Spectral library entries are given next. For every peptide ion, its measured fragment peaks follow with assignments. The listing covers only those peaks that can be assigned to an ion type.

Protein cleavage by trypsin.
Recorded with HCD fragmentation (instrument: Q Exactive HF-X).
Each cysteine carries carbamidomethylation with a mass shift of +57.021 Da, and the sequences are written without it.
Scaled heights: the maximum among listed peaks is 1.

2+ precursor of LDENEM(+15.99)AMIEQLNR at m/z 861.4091
    175.1218 : 0.25 = y1
    201.1261 : 0.24 = a2
    226.0872 : 0.10 = int(EN-H2O)
    229.1217 : 0.35 = b2
    244.0969 : 0.26 = int(EN)
    245.0823 : 0.10 = int(DE)
    289.1657 : 0.37 = y2
    330.1697 : 0.12 = a3
    358.1657 : 0.12 = b3
    402.2520 : 0.34 = y3
    472.2089 : 0.15 = b4
    530.3141 : 0.44 = y4
    601.2495 : 0.13 = b5
    641.3530 : 0.11 = y5-H2O
    659.3578 : 1.00 = y5
    772.4423 : 0.75 = y6
    829.4111 : 0.10 = precursor-CH4SO++
    903.4849 : 0.73 = y7
    974.5208 : 0.78 = y8
    1057.5643 : 0.20 = y9-CH4SO
    1121.5619 : 0.36 = y9
    1250.5995 : 0.18 = y10
Posterior probability: 99%

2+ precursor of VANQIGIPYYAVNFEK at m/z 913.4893
    120.0829 : 0.08 = imm. F
    171.1154 : 0.07 = b2
    243.1106 : 0.25 = int(NQ)
    285.1602 : 0.13 = b3
    314.1501 : 0.13 = int(ANQ)
    356.1983 : 0.07 = int(NQI)
    396.1961 : 0.08 = b4-NH3
    413.2200 : 0.35 = b4
    427.2356 : 0.07 = int(ANQI)
    495.2286 : 0.10 = int(PYYA)
    498.3084 : 0.08 = a5
    509.2805 : 0.09 = b5-NH3
    526.3061 : 0.14 = b5
    537.2737 : 0.20 = y4
    566.3021 : 0.12 = b6-NH3
    583.3293 : 0.08 = b6
    636.3473 : 0.13 = y5
    679.3887 : 0.09 = b7-NH3
    707.3841 : 0.10 = y6
    870.4455 : 0.08 = y7
    1130.5675 : 1.00 = y9
    1243.6499 : 0.06 = y10
    1300.6761 : 0.43 = y11
    1413.7566 : 0.11 = y12
Posterior probability: 99%

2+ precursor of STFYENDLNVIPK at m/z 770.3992
    120.0827 : 0.89 = imm. F
    129.1042 : 0.15 = y1-H2O
    136.0777 : 0.18 = imm. Y
    147.1149 : 0.15 = y1
    161.0944 : 0.10 = a2
    171.0790 : 0.08 = b2-H2O
    189.0898 : 0.15 = b2
    226.1583 : 0.11 = y2-H2O
    244.1692 : 1.00 = y2
    283.1482 : 0.25 = int(FY-CO)
    293.1178 : 0.07 = int(YE)
    311.1425 : 0.11 = int(FY)
    318.1494 : 0.46 = b3-H2O
    336.1603 : 0.11 = b3
    357.2545 : 0.24 = y3
    570.3718 : 0.07 = y5
    683.4553 : 0.07 = y6
    912.5282 : 0.19 = y8
    1041.5713 : 0.24 = y9
    1204.6400 : 0.20 = y10
Posterior probability: 99%